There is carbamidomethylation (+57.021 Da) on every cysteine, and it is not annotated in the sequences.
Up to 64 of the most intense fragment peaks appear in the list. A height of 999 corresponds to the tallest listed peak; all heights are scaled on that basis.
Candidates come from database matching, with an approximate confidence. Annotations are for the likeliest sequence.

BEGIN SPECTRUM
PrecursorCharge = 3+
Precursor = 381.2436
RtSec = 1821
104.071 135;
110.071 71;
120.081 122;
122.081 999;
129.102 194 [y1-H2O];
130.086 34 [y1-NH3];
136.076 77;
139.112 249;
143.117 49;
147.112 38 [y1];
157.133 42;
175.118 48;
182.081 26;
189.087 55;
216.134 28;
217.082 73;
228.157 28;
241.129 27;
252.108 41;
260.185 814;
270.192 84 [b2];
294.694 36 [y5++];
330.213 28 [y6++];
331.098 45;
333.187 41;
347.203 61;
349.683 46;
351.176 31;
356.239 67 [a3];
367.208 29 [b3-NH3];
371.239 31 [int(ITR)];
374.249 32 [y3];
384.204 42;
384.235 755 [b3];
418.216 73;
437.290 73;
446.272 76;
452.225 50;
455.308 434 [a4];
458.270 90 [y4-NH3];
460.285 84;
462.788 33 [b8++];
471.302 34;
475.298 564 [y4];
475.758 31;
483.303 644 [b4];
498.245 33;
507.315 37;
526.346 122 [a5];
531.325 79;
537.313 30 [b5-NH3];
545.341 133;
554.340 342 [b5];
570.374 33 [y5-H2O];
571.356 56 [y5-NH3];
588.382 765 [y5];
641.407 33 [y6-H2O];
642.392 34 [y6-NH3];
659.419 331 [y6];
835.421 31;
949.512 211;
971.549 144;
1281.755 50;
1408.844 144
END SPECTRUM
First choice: RLNVAITRAK
P(correct): 0.99
Error: -0.1 ppm
Matched intensity: 52%
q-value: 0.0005
Stretches of unproven order: R1-L2

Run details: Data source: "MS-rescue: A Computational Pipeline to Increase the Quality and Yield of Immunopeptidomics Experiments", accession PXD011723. The material is from Homo sapiens. Peptides analyzed as is, no protease digest. Instrument | Orbitrap Fusion Lumos.